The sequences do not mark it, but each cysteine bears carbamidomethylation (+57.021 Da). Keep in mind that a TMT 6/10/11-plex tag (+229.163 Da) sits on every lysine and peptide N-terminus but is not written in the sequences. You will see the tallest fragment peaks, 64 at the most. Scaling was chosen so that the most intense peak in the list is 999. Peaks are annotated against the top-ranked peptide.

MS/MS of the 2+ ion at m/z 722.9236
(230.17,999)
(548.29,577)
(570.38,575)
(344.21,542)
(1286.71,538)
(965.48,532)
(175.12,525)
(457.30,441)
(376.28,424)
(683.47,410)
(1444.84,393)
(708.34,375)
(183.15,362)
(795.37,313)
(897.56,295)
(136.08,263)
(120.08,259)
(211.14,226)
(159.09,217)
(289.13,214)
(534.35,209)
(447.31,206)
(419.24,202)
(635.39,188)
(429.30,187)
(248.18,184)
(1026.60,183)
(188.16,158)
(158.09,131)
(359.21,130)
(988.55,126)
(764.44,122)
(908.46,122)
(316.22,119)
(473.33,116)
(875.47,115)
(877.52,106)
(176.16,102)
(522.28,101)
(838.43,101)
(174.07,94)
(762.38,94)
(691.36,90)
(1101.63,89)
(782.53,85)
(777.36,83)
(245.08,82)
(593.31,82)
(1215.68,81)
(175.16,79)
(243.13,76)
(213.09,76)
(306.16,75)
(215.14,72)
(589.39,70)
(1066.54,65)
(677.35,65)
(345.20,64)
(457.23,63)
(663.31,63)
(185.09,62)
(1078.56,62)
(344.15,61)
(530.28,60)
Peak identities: 230.17 (tag ion) | 548.29 (y4) | 570.38 (b3) | 344.21 (b1) | 175.12 (y1) | 457.30 (b2) | 683.47 (b4) | 1444.84 (parent) | 897.56 (b6) | 289.13 (y2-NH3) | 419.24 (y3) | 429.30 (a2) | 1026.60 (b7) | 158.09 (y1-NH3) | 988.55 (y8) | 316.22 (a1) | 875.47 (y7) | 762.38 (y6) | 1101.63 (y9) | 782.53 (b5) | 306.16 (y2) | 457.23 (internal-IVDE) | 663.31 (y5) | 344.15 (internal-VDE) | 530.28 (y4-H2O)
Top hit: NLLIVDEIMR (50%); NILLVDEIMR (50%)
Mass alone cannot separate the I and L versions.
Neutral mass: 1443.833 Da

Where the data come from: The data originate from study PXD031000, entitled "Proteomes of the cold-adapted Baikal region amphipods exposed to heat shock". Experimental condition: organism: Eulimnogammarus verrucosus; material: whole body; mixed conditions: heat shock (24.6 °C, 24 h), control 6 °C before and after exposition, pooled reference. The digest was prepared with trypsin. Instrument used: Q Exactive. Fragment m/z values are singly charged equivalents where a charge could be assigned, and as recorded otherwise.